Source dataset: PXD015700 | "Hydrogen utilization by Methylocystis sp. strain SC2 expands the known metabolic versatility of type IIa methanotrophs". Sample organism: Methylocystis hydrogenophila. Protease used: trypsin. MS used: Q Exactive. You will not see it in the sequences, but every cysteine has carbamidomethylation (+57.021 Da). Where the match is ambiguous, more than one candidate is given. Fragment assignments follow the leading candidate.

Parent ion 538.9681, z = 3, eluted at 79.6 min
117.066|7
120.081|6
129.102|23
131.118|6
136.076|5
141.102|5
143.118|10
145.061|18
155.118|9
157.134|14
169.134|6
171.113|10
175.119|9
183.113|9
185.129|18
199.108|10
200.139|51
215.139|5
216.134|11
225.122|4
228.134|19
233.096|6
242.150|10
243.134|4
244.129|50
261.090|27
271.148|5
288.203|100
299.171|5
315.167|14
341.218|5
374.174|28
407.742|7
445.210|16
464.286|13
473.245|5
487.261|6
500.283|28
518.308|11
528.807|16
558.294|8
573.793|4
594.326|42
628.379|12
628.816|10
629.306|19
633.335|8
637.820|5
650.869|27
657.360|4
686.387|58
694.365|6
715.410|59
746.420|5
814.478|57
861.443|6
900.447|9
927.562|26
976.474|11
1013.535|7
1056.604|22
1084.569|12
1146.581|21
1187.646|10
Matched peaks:
a_2: 117.066
int VA-CO: 143.118
b_2: 145.061
int AL-CO: 157.134
int VA: 171.113
y_1: 175.119
int AL: 185.129
int EI-CO: 215.139
a_3: 216.134
int EI-H2O: 225.122
int GVA: 228.134
int ME-CO: 233.096
int EI: 243.134
b_3: 244.129
int ME: 261.090
y_2: 288.203
b_4: 315.167
int GVAL: 341.218
int LME: 374.174
y_7++: 407.742
int ALME: 445.210
y_8++: 464.286
int MEIV: 473.245
int LMEI: 487.261
y_4: 500.283
y_9++: 528.807
y_10++: 594.326
y_5: 628.379
y_11++: 650.869
y_12++: 686.387
y_6: 715.410
y_7: 814.478
y_8: 927.562
y_9: 1056.604
y_10: 1187.646
Putative peptide: SGVALMEIVSKPDLR [0.99]
Calculated monoisotopic mass: 1613.8811 Da
Precursor mass error: +0.9 ppm
Intensity explained: 72%
Backbone bonds with an ion: 12 of 14
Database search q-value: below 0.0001
From protein: Aspartyl/glutamyl-tRNA(Asn/Gln) amidotransferase subunit B (gatB, A0ABX6EMG2)
Stretches of unproven order: S1-G2, P12-D13